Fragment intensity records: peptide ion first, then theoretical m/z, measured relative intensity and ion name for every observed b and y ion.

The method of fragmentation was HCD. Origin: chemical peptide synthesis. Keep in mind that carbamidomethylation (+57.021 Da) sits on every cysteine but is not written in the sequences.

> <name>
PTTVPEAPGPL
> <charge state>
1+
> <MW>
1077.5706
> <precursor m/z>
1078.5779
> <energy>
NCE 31
# m/z (Th), norm. int., Ion
199.108, 4, b2
229.155, 26, y2
286.176, 13, y3
300.155, 17, b3
383.229, 100, y4
399.224, 21, b4
454.266, 25, y5
496.277, 2, b5
625.319, 5, b6
680.361, 51, y7
696.356, 16, b7
779.430, 3, y8
850.430, 3, b9
$$$$

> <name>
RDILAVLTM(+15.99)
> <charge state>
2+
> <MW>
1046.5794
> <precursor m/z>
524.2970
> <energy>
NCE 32
# m/z (Th), norm. int., Ion
166.053, 90, y1
267.101, 100, y2
272.135, 4, b2
285.174, 1, b5 2+
380.185, 11, y3
385.219, 2, b3
441.774, 4, b8 2+
479.253, 2, y4
498.303, 10, b4
569.341, 44, b5
668.409, 91, b6
781.493, 69, b7
882.541, 19, b8
$$$$

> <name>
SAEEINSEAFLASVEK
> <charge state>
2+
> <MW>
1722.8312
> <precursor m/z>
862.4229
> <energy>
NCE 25
# m/z (Th), norm. int., Ion
147.113, 8, y1
159.076, 37, b2
276.155, 18, y2
288.119, 41, b3
375.224, 13, y3
417.162, 100, b4
462.256, 55, y4
530.246, 29, b5
533.293, 44, y5
646.377, 41, y6
793.445, 49, y7
864.483, 59, y8
993.525, 33, y9
1080.557, 72, y10
1194.600, 36, y11
1307.684, 20, y12
1436.727, 9, y13
$$$$

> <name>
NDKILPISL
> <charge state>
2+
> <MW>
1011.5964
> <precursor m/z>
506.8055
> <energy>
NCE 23
# m/z (Th), norm. int., Ion
132.102, 20, y1
219.134, 100, y2
230.077, 3, b2
332.218, 2, y3
341.200, 25, b6 2+
358.172, 4, b3
397.742, 5, b7 2+
429.271, 40, y4
441.258, 16, b8 2+
471.256, 13, b4
542.355, 5, y5
584.340, 51, b5
681.393, 9, b6
783.534, 4, y7
794.477, 88, b7
881.509, 23, b8
898.561, 1, y8
$$$$

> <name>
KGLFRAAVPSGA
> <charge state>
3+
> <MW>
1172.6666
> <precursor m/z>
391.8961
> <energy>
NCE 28
# m/z (Th), norm. int., Ion
147.076, 69, y2
234.108, 5, y3
331.161, 6, y4
372.729, 17, b7 2+
422.264, 100, b8 2+
470.790, 24, b9 2+
514.306, 25, b10 2+
542.817, 18, b11 2+
744.452, 9, b7
843.520, 41, b8
$$$$

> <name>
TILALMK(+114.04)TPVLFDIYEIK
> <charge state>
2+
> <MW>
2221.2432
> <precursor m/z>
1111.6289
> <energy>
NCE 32
# m/z (Th), norm. int., Ion
147.113, 5, y1
215.139, 56, b2
260.197, 13, y2
328.223, 58, b3
389.239, 7, y3
399.260, 80, b4
512.344, 15, b5
552.303, 21, y4
643.385, 9, b6
665.387, 18, y5
780.414, 13, y6
885.523, 11, b7
927.482, 18, y7
986.570, 12, b8
1040.566, 20, y8
1236.688, 100, y10
1337.735, 65, y11
1579.873, 24, y12
1710.913, 16, y13
$$$$

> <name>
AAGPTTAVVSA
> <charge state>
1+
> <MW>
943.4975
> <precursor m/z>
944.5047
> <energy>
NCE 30
# m/z (Th), norm. int., Ion
200.103, 7, b3
276.155, 8, y3
297.156, 13, b4
398.203, 18, b5
499.251, 42, b6
570.288, 86, b7
669.357, 100, b8
768.425, 30, b9
855.457, 7, b10
$$$$

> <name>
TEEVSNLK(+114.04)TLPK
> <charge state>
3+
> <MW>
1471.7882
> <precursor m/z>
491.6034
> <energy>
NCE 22
# m/z (Th), norm. int., Ion
147.113, 6, y1
231.098, 66, b2
244.166, 67, y2
350.721, 6, y5 2+
357.250, 11, y3
360.140, 15, b3
407.263, 12, y6 2+
458.297, 44, y4
459.209, 11, b4
464.285, 5, y7 2+
507.801, 23, y8 2+
546.241, 4, b5
557.335, 22, y9 2+
558.780, 4, b9 2+
615.322, 2, b10 2+
621.856, 100, y10 2+
660.284, 10, b6
686.378, 21, y11 2+
700.435, 32, y5
773.368, 9, b7
813.519, 7, y6
927.562, 4, y7
1014.594, 12, y8
1116.553, 2, b9
$$$$

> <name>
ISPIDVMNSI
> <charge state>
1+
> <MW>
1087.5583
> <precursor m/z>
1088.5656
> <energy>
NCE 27
# m/z (Th), norm. int., Ion
201.123, 6, b2
298.176, 9, b3
464.217, 15, y4
526.287, 25, b5
563.286, 9, y5
625.356, 90, b6
678.313, 9, y6
756.396, 45, b7
870.439, 27, b8
888.450, 100, y8
957.471, 24, b9
975.482, 12, y9
$$$$

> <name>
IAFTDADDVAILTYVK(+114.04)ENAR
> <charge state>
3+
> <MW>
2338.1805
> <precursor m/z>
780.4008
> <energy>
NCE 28
# m/z (Th), norm. int., Ion
175.119, 18, y1
185.128, 83, b2
332.197, 18, b3
360.199, 13, y3
489.242, 23, y4
497.259, 15, y7 2+
547.783, 22, y8 2+
548.271, 16, b5
604.325, 15, y9 2+
731.379, 63, y5
830.448, 88, y6
860.947, 24, y14 2+
896.465, 30, y15 2+
948.431, 27, b9
953.979, 44, y16 2+
993.511, 89, y7
1004.503, 55, y17 2+
1019.468, 34, b10
1078.037, 38, y18 2+
1094.559, 100, y8
1207.643, 85, y9
1320.727, 26, y10
1391.764, 39, y11
$$$$

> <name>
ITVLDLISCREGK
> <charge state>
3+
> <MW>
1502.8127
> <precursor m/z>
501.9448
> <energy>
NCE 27
# m/z (Th), norm. int., Ion
204.134, 4, y2
215.139, 18, b2
314.207, 2, b3
368.674, 2, y6 2+
425.216, 2, y7 2+
481.758, 8, y8 2+
539.271, 19, y9 2+
542.318, 2, b5
595.814, 42, y10 2+
645.348, 100, y11 2+
649.309, 3, y5
695.872, 92, y12 2+
736.341, 20, y6
849.425, 9, y7
962.509, 4, y8
1077.536, 6, y9
1190.620, 3, y10
$$$$

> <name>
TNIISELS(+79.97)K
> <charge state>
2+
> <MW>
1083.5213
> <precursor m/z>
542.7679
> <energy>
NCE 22
# m/z (Th), norm. int., Ion
147.113, 3, y1
216.098, 100, b2
314.111, 3, y2
329.182, 63, b3
427.195, 2, y3
435.223, 3, y7 2+
442.266, 18, b4
492.244, 2, y8 2+
529.298, 1, b5
556.238, 4, y4
643.270, 72, y5
756.354, 81, y6
869.438, 56, y7
983.481, 4, y8
$$$$